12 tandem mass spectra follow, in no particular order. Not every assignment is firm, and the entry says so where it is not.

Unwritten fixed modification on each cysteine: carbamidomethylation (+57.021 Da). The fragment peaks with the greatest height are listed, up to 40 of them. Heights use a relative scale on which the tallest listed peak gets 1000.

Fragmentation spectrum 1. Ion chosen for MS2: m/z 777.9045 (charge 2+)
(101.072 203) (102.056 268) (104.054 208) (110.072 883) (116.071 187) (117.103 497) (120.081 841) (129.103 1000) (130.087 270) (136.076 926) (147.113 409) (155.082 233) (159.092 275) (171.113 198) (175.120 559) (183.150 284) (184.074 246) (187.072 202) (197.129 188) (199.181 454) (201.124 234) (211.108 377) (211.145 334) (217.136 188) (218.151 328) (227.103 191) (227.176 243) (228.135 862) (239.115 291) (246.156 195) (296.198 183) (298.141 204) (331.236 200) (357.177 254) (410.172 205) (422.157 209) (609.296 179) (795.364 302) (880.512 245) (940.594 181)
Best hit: unidentified

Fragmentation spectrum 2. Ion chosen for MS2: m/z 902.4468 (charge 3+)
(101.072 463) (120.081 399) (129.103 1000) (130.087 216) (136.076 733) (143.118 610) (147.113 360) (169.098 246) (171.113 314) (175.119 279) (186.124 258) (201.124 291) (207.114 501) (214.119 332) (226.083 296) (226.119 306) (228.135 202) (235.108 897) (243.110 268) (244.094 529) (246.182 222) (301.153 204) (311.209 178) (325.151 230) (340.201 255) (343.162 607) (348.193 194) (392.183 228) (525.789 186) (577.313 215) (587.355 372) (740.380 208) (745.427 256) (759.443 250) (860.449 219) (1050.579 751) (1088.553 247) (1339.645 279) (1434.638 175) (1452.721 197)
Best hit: YAIYDLN[Deamidated]VNSVICEPGHGEVVSLR
Est. probability: 35%
Alternative assignments: YAIYDLNVN[Deamidated]SVICEPGHGEVVSLR, 35%; YAIYDLNVNSVICEPGHGEVVSLR picked at isotope +1, 20%
Deamidation and a 13C precursor both add about 1 Da.
Peak labels (top candidate):
136.076,imm(Y)
175.119,y1
207.114,a2
235.108,b2
301.153,int(VNS)
348.193,b3
392.183,int(IYD)
525.789,y10++
759.443,y7
1050.579,y10
1339.645,y12
1452.721,y13

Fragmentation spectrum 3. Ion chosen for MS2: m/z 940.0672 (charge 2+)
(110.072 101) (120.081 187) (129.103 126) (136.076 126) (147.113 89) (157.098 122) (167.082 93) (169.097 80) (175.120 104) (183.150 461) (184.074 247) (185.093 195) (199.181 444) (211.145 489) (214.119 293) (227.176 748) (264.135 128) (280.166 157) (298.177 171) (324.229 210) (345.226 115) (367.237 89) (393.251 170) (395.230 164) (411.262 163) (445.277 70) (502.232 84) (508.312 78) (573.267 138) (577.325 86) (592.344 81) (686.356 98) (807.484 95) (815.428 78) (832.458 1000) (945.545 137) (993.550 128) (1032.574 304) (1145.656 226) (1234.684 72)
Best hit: LLLPSPILSIPE[Methyl]FNALK
Est. probability: 85%
Alternative assignments: other, 15%
Bond coverage: 8 of 16
Order not fixed by the main ion series: L3-I7, P11-E12, N14-L16
Peak labels:
120.081,imm(F)
129.103,y1-H2O
147.113,y1
157.098,int(PS-CO)
167.082,int(PS-H2O)
183.150,int(LP-CO)
185.093,int(PS)
199.181,a2
211.145,int(LP)
227.176,b2
280.166,int(LPS-H2O)
298.177,int(LPS)
324.229,int(LLP)
395.230,int(LPSP)
411.262,int(LLPS)
445.277,y4
502.232,int(PE[Methyl]FN)
508.312,int(PSPIL)
573.267,int(PE[Methyl]FNA)
592.344,y5
686.356,int(PE[Methyl]FNAL)
815.428,y7-NH3
832.458,y7
945.545,y8
1032.574,y9
1145.656,y10

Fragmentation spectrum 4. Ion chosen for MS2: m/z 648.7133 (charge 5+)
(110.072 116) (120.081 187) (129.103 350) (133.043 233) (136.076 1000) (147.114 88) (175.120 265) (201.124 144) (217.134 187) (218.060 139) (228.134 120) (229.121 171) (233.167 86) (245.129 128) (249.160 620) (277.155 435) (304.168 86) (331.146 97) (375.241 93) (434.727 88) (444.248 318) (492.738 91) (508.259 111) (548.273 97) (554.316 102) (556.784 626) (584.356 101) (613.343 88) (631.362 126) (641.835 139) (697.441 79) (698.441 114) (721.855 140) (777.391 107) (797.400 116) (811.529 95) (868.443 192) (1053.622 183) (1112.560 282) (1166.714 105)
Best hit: IYINTDKPEIATCNYCGLPFANEHNRK picked at isotope +1
Est. probability: 70%
Alternative assignments: IYIN[Deamidated]TDKPEIATCNYCGLPFANEHNRK, 15%; IYINTDKPEIATCN[Deamidated]YCGLPFANEHNRK, 10%
Deamidation and a 13C precursor both add about 1 Da.
Peak labels (top candidate):
110.072,imm(H)
120.081,imm(F)
129.103,y1-H2O
133.043,imm(C(cam))
136.076,imm(Y)
147.114,y1
217.134,int(PF-CO)
218.060,int(CG)
228.134,int(IN)
245.129,int(PF)
249.160,a2
277.155,b2
331.146,int(CGL)
434.727,y7++
508.259,y8++
548.273,y9-NH3++
554.316,y4
556.784,y9++
641.835,y11++
721.855,y12++
797.400,y6
868.443,y7
1112.560,y9

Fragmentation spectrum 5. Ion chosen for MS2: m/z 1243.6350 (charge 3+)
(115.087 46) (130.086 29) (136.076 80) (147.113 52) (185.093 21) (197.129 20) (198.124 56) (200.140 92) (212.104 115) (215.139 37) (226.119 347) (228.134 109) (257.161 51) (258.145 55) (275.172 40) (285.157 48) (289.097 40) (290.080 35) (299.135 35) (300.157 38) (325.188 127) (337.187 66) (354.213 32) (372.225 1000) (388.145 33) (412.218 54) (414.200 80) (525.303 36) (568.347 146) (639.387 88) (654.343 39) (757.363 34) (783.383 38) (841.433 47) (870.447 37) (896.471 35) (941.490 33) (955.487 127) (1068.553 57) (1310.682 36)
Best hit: NIGEITELAGCDYLTISPNLLEELLNSDAPVPQK picked at isotope +2
Est. probability: 85%
Alternative assignments: NIGEITELAGCDYLTISPN[Deamidated]LLEELLNSDAPVPQK picked at isotope +1, 5%
Deamidation and a 13C precursor both add about 1 Da.
Bond coverage: 15 of 33
Order not fixed by the main ion series: N1-I2, I5-E7, G10-E22, E23-L24, S27-D28, P30-V31
Peak labels (top candidate):
130.086,y1-NH3
136.076,imm(Y)
147.113,y1
185.093,int(SP)
197.129,int(PV)
198.124,int(PQ-CO)
200.140,a2
212.104,int(PN)
215.139,int(IT)
226.119,int(PQ)
228.134,b2
257.161,a3
258.145,y2-NH3
275.172,y2
285.157,b3
289.097,int(AGC)
299.135,int(SPN)
300.157,int(IGE)
325.188,int(PNL)
354.213,y3-H2O
372.225,y3
388.145,int(NSDA)
412.218,y8-H2O++
414.200,b4
568.347,y5
639.387,y6
757.363,b7
841.433,y8
870.447,b8
941.490,b9
955.487,y9
1068.553,y10
1310.682,y12

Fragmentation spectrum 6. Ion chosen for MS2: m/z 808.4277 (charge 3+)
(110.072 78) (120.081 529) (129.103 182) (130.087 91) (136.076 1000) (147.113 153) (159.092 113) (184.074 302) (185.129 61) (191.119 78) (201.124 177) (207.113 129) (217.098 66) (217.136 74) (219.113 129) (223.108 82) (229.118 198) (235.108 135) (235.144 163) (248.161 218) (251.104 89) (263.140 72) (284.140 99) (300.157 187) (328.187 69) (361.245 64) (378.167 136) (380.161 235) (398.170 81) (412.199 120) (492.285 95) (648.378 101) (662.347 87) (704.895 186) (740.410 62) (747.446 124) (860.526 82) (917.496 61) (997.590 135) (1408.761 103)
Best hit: FSYVDIAFAPWQHIVGVMLTK picked at isotope +1
Est. probability: 99%
Alternative assignments: n/a
Bond coverage: 12 of 20
Order not fixed by the main ion series: F1-S2, V4-F8, P10-Q12, G16-V17
Peak labels:
110.072,imm(H)
120.081,imm(F)
129.103,y1-H2O
130.087,y1-NH3
136.076,imm(Y)
147.113,y1
159.092,imm(W)
185.129,int(IA)
191.119,int(AF-CO)
201.124,int(DI-CO)
207.113,a2
217.098,b2-H2O
219.113,int(AF)
223.108,int(SY-CO)
229.118,int(DI)
235.108,b2
235.144,int(YV-CO)
248.161,y2
251.104,int(SY)
263.140,int(YV)
284.140,int(PW)
300.157,int(DIA)
328.187,int(VDI)
361.245,y3
378.167,int(YVD)
380.161,b3-H2O
398.170,b3
412.199,int(PWQ)
492.285,y4
648.378,y6
704.895,y12++
740.410,y13++
747.446,y7
860.526,y8
997.590,y9
1408.761,y12

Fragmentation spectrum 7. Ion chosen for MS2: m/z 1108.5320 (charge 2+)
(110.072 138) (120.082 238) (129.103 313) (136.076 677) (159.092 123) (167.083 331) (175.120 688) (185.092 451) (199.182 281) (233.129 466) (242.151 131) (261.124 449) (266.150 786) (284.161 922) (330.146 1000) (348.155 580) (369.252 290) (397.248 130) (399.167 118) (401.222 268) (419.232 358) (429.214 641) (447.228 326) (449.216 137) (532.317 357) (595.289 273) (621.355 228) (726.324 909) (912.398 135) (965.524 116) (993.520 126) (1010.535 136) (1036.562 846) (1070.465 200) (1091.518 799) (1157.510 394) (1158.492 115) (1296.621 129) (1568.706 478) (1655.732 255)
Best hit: YPSVISPSNLSSAADMGFTDR picked at isotope +1
Est. probability: 99%
Alternative assignments: n/a
Bond coverage: 11 of 20
Order not fixed by the main ion series: Y1-P2, P7-L10, S12-A13, A14-D15, G17-D20
Peak labels:
120.082,imm(F)
136.076,imm(Y)
167.083,int(PS-H2O)
175.120,y1
185.092,int(PS)
233.129,a2
261.124,b2
266.150,int(PSV-H2O)
284.161,int(PSV)
330.146,b3-H2O
348.155,b3
397.248,int(PSVI)
419.232,a4
429.214,b4-H2O
447.228,b4
595.289,y5
726.324,y6
912.398,y8
1070.465,y10
1157.510,y11
1568.706,y15
1655.732,y16

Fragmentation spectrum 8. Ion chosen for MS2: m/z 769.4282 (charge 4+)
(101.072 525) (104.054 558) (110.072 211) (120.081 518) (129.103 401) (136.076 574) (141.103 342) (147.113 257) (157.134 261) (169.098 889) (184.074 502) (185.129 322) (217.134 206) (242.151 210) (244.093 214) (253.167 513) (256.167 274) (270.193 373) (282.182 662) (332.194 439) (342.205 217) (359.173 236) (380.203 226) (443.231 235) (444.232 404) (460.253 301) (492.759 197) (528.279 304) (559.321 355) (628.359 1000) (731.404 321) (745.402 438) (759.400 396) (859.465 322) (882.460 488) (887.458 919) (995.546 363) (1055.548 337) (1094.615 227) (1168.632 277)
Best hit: LRPFNMQPALLAALQDQAVLHWVQGQK picked at isotope +2
Est. probability: 85%
Alternative assignments: other, 15%
Bond coverage: 15 of 26
Order not fixed by the main ion series: L1-R2, P3-N5, L11-A18, G25-Q26
Peak labels:
101.072,imm(Q)
104.054,imm(M)
110.072,imm(H)
120.081,imm(F)
129.103,y1-H2O
141.103,int(PA-CO)
147.113,y1
157.134,int(AL-CO)
169.098,int(PA)
185.129,int(AL)
242.151,int(LQ)
244.093,int(QD)
253.167,b2-NH3
256.167,int(LAA)
270.193,b2
282.182,int(PAL)
332.194,y3
359.173,int(PFN)
380.203,b6++
443.231,y4-NH3
444.232,b7++
460.253,y4
492.759,b8++
528.279,b9++
559.321,y5
628.359,b5
731.404,a6
745.402,y6
759.400,b6
859.465,a7
882.460,y7
887.458,b7
995.546,y8
1055.548,b9
1094.615,y9
1168.632,b10

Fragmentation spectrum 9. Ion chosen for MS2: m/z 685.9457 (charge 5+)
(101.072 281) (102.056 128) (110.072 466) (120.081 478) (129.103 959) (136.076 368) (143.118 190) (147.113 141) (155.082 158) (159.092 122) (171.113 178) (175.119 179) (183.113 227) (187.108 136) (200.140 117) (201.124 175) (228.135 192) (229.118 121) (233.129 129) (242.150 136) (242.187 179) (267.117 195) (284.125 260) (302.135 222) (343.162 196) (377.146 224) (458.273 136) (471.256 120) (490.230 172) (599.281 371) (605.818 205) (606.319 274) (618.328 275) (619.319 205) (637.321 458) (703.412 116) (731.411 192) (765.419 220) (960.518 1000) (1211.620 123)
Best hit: KINDFIQVSDVEGLEHGAQLHLVEDPYTEK picked at isotope +2
Est. probability: 45%
Alternative assignments: KINDFIQ[Deamidated]VSDVEGLEHGAQLHLVEDPYTEK picked at isotope +1, 10%; KINDFIQVSDVEGLEHGAQ[Deamidated]LHLVEDPYTEK picked at isotope +1, 10%; other, 35%
Deamidation and a 13C precursor both add about 1 Da.
Peak labels (top candidate):
101.072,imm(Q)
102.056,imm(E)
110.072,imm(H)
120.081,imm(F)
129.103,y1-H2O
136.076,imm(Y)
147.113,y1
242.187,b2
284.125,int(VSD-H2O)
302.135,int(VSD)
343.162,int(IND)
377.146,int(NDF)
471.256,b4
490.230,int(INDF)
618.328,b5
637.321,y5
703.412,a6
731.411,b6

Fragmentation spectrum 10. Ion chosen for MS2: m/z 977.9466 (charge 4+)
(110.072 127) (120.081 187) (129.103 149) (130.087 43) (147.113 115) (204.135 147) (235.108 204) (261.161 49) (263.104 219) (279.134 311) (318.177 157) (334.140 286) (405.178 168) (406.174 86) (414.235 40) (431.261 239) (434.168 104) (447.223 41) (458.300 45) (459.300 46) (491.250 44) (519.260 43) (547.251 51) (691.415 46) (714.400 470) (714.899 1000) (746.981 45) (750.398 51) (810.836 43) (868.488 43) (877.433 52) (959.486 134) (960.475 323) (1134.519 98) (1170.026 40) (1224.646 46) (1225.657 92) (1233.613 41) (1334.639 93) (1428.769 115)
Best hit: DFAAVDPTHNHASAHPEDADGTVAFTVQEKEEGEASK picked at isotope +1
Est. probability: 80%
Alternative assignments: DFAAVDPTHN[Deamidated]HASAHPEDADGTVAFTVQEKEEGEASK, 10%
Deamidation and a 13C precursor both add about 1 Da.
Peak labels (top candidate):
110.072,imm(H)
120.081,imm(F)
129.103,y1-H2O
130.087,y1-NH3
147.113,y1
235.108,a2
263.104,b2
334.140,b3
405.178,b4
491.250,y5
877.433,y8
1134.519,y10
1233.613,y11
1334.639,y12

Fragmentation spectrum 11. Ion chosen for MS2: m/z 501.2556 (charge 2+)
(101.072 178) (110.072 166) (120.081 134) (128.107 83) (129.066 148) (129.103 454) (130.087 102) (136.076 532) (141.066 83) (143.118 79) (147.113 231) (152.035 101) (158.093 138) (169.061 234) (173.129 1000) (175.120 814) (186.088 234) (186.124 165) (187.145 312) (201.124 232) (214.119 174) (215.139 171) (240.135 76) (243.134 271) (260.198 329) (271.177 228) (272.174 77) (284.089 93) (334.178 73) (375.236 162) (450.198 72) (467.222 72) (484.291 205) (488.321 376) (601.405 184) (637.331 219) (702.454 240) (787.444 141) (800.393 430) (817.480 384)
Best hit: TVYGIYER picked at isotope +1
Est. probability: 98%
Alternative assignments: n/a
Bond coverage: 4 of 7
Order not fixed by the main ion series: T1-V2, G4-I5, Y6-E7
Peak labels:
136.076,imm(Y)
158.093,y1-NH3
173.129,a2
175.120,y1
201.124,b2
334.178,int(YGI)
450.198,y3-NH3
467.222,y3
637.331,y5
800.393,y6

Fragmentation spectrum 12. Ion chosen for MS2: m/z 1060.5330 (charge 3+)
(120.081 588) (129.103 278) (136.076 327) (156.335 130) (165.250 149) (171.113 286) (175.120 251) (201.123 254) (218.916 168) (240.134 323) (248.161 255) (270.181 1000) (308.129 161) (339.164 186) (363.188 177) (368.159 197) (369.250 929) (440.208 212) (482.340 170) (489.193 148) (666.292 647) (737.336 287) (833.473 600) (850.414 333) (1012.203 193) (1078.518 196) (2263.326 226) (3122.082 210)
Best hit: GIVVIYDIFGYFDQTIQGADILATSDDTK picked at isotope +1
Est. probability: 85%
Alternative assignments: other, 15%
Bond coverage: 10 of 28
Order not fixed by the main ion series: G1-I2, Y6-A19, D20-I21, T24-D26, T28-K29
Peak labels:
120.081,imm(F)
129.103,y1-H2O
136.076,imm(Y)
171.113,b2
248.161,y2
270.181,b3
363.188,y3
368.159,int(FGY)
369.250,b4
482.340,b5
666.292,y6
737.336,y7
850.414,y8
1078.518,y10

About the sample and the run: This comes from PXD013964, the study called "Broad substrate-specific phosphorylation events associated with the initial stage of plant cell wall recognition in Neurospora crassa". Taxonomy: Neurospora crassa. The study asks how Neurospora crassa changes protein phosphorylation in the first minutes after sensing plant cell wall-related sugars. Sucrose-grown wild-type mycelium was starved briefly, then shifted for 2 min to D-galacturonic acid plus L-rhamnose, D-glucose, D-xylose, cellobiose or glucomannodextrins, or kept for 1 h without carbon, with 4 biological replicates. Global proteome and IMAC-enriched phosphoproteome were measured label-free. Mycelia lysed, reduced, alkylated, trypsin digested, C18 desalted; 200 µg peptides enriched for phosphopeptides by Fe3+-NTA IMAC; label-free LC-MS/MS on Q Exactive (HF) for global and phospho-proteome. Conditions of this sample: strain: FGSC 2489; genotype: wild type; medium: Vogel's salts, pre-grown on 2% sucrose; treatment: cellobiose; dose: 0.5%; time: 2 minute. enzyme=trypsin.